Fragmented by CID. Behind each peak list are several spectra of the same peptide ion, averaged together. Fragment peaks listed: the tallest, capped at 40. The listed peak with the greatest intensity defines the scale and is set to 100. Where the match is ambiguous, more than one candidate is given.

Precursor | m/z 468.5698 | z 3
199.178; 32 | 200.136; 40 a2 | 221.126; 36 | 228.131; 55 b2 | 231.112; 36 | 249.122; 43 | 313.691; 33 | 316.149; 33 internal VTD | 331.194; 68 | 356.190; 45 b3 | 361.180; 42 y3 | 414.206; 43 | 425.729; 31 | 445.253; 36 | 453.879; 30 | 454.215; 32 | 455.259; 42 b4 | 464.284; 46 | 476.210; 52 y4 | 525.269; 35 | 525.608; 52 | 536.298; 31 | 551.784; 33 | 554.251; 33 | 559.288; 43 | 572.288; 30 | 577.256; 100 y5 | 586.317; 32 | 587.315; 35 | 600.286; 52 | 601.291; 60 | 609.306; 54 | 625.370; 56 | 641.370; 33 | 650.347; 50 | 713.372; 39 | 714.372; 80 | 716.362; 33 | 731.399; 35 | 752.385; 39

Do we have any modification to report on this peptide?
Yes, record carbamidomethylation on C6.

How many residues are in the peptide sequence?
Residue count: 12.

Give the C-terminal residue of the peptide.
Arginine [R].

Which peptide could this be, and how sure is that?
NIQVIC(+57.02)VTDGER 99%